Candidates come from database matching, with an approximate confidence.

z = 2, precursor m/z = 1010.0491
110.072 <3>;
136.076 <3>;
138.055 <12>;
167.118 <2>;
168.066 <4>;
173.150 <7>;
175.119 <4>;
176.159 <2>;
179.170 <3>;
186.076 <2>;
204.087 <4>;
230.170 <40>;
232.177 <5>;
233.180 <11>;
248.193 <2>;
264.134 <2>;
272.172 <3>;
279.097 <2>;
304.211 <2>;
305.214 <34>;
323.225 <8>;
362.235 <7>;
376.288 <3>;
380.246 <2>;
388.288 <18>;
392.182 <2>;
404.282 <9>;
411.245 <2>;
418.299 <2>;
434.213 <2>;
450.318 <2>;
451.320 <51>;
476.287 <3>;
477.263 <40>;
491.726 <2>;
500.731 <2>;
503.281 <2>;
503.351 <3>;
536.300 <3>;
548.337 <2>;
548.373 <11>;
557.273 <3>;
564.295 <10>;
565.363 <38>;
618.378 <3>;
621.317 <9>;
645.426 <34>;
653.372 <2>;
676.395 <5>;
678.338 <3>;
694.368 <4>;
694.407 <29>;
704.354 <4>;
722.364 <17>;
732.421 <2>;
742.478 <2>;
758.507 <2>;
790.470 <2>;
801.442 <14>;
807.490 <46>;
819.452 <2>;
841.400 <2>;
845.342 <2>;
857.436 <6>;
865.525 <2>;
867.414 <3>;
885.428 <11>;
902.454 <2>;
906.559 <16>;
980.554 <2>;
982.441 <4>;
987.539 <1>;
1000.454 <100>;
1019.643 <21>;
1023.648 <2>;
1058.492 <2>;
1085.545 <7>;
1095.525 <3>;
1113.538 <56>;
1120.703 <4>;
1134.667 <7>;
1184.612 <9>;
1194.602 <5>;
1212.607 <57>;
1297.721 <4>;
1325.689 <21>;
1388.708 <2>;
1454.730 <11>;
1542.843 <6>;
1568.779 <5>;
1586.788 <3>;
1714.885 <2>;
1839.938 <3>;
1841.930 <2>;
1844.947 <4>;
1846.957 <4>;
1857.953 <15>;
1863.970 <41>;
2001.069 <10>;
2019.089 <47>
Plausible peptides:
- [TMTpro]-GDSGTYDLVLENK[TMTpro], probability 0.99
PTMs: a TMTpro tag on the N-terminus and a TMTpro tag on K13
Elemental formula: C76[13C]14H145N17[15N]4O30
Precursor error: +0.9 ppm
Explained intensity: 67%
Backbone bonds with an ion: 12 of 12
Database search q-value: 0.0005
Taxon: Homo sapiens
Order not fixed by the main ion series: none
Matched peaks: 1000.454 b7 | 1212.607 b9 | 1113.538 b8 | 451.320 y1 | 2019.089 p | 807.490 y4 | 477.263 b2 | 565.363 y2 | 305.214 intact tag | 694.407 y3 | 1019.643 y6 | 1325.689 b10 | 722.364 b5 | 906.559 y5 | 885.428 b6 | 1454.730 b11 | 564.295 b3 | 1184.612 a9 | 621.317 b4 | 1134.667 y7 | 1085.545 a8 | 362.235 b1 | 1542.843 y11 | 857.436 a6 | 1568.779 b12 | 1194.602 b9-H2O | 676.395 y3-H2O | 704.354 b5-H2O | 694.368 a5 | 982.441 b7-H2O | 1297.721 y8 | 136.076 immonium Y | 867.414 b6-H2O | 1095.525 b8-H2O | 536.300 a3 | 548.337 y2-NH3 | 392.182 internal YDL | 279.097 internal YD | 790.470 y4-NH3

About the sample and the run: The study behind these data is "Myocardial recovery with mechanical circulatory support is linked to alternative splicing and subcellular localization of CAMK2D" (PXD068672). The sample was taken from Homo sapiens. The study looks for molecular signatures of myocardial recovery after left ventricular assist device (LVAD) support in heart failure. Paired pre- and post-LVAD left ventricular samples from responders and non-responders, plus non-failing control hearts, were profiled by TMTpro quantitative proteomics and phosphoproteomics. The protease used was trypsin. Which instrument? Q Exactive HF-X. Processing: isotope clusters collapsed and converted to charge 1; other peaks left as measured.